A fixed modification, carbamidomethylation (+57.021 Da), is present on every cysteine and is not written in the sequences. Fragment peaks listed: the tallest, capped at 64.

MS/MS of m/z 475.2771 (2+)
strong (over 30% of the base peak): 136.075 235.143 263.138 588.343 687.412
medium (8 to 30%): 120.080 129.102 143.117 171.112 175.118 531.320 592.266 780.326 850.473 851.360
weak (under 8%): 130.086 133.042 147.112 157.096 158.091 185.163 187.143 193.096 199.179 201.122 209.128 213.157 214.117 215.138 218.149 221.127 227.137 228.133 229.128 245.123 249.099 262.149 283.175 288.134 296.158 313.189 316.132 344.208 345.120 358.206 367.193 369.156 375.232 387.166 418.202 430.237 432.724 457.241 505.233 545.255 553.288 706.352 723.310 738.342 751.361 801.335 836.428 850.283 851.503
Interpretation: VYVGGVISR, probability 0.99
PTMs: none
Elemental formula: C43H72N12O12
Theoretical neutral mass: 948.5393 Da
Precursor error: +0.4 ppm
Backbone bonds with an ion: 7 of 8
Species: Caenorhabditis elegans
Order not shown by the fragments: G5-V6
Peak annotations:
  175.118 y1
  262.149 y2
  375.232 y3
  531.320 y5
  588.343 y6
  687.412 y7
  344.208 y7++
  850.473 y8
  263.138 b2
  158.091 y1-NH3
  245.123 y2-NH3
  358.206 y3-NH3
  235.143 a2
  129.102 internal-VG-CO
  157.096 internal-VG
  185.163 internal-VI-CO
  201.122 internal-IS
  213.157 internal-VI
  214.117 internal-VGG
  136.075 immonium Y

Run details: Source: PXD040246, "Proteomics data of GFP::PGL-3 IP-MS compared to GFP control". Source species: Caenorhabditis elegans. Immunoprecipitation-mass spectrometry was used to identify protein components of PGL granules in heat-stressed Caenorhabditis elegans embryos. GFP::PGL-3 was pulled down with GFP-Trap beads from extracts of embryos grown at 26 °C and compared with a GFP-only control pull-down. Sample details: material: embryos; treatment: heat stress (26 °C); extract: GFP-Trap immunoprecipitation. Digestion: trypsin. The mass spectrometer used was Orbitrap Exploris 480, with HCD as the fragmentation method.